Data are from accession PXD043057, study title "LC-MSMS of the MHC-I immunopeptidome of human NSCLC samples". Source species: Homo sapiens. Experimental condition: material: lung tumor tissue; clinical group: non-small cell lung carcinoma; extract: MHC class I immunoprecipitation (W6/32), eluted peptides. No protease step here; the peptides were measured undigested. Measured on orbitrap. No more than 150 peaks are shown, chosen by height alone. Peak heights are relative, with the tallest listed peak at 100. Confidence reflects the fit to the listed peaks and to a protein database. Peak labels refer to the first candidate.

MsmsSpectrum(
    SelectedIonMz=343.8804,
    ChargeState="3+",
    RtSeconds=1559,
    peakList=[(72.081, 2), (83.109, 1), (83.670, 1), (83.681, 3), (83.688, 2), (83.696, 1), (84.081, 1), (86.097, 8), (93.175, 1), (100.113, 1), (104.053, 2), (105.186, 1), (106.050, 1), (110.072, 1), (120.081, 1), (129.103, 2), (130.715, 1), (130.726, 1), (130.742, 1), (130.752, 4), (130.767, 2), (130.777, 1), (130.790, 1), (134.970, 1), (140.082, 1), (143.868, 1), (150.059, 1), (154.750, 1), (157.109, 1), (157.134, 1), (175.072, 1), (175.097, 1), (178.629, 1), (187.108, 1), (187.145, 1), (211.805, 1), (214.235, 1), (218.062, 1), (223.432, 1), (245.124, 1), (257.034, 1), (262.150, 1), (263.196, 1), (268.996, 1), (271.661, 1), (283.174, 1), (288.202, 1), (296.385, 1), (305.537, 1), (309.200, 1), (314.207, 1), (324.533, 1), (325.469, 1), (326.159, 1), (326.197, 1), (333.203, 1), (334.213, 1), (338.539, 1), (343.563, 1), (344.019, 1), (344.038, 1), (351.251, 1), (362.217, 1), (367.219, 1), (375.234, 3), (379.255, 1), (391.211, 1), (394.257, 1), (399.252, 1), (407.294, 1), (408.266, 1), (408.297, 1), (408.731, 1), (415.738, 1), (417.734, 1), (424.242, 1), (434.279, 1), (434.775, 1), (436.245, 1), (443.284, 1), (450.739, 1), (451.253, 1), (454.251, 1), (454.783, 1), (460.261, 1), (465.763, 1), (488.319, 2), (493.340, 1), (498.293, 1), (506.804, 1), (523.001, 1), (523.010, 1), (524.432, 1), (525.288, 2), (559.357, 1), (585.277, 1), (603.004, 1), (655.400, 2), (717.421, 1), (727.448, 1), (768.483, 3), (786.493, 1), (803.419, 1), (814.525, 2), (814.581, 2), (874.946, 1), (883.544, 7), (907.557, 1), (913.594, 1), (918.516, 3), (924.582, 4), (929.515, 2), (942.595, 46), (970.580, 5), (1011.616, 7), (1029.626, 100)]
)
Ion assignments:
106.05: y(1) +S
262.15: y(2) +R
375.23: y(3) +L
488.32: y(4) +I
559.36: y(5) +A
717.42: y(7) +AS
157.11: b(2)²⁺ +RR
271.66: b(5)²⁺ +ASA
655.40: b(6) +I
768.48: b(7) +L
924.58: b(8) +R
245.12: y(2)-NH3
367.22: b(3)-NH3
454.25: b(4)-NH3
525.29: b(5)-NH3
907.56: b(8)-NH3
1029.63: precursor
86.10: Imm-L/I
Potential peptides:
1. RRASAILRS | high, 90%
Modifications: none
Elemental formula: C42H80N18O12
Monoisotopic mass: 1028.6203 Da
Intensity explained: 50%
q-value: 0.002
Source protein: Large ribosomal subunit protein eL28 (RPL28, P46779)
Residues: 112-120
Taxon: Homo sapiens
Stretches of unproven order: A3-S4